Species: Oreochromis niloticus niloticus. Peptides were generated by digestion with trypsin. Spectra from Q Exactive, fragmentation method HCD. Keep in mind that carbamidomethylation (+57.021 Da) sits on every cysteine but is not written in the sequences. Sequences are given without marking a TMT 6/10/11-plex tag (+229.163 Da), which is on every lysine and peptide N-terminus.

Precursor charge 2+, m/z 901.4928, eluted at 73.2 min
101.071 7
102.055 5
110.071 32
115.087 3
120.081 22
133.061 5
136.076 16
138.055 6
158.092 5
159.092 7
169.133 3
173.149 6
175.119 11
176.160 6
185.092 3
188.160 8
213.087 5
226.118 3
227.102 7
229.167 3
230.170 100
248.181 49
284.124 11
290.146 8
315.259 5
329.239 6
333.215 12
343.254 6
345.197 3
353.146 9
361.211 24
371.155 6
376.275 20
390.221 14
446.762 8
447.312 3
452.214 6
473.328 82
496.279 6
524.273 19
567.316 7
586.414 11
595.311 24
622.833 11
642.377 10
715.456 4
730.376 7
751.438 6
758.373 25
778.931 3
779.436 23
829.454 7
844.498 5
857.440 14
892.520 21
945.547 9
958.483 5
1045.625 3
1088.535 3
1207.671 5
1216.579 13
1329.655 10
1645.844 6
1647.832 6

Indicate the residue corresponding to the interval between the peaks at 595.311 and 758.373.
Measured gap 163.062 versus residue mass 163.063: a match to tyrosine (Y).

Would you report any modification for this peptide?
Nope.

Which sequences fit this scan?
MYAYVTEELPK
P(correct): 0.99

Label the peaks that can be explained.
376.275 -> y1 +K | 473.328 -> y2 +P | 586.414 -> y3 +L | 715.456 -> y4 +E | 844.498 -> y5 +E | 945.547 -> y6 +T | 1207.671 -> y8 +YV | 361.211 -> b1 +M | 524.273 -> b2 +Y | 595.311 -> b3 +A | 758.373 -> b4 +Y | 857.440 -> b5 +V | 958.483 -> b6 +T | 1216.579 -> b8 +EE | 1329.655 -> b9 +L | 333.215 -> a1 | 496.279 -> a2 | 567.316 -> a3 | 730.376 -> a4 | 102.055 -> E immonium | 136.076 -> Y immonium | 230.170 -> tag ion

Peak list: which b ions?
b1, b2, b3, b4, b5, b6, b8 and b9.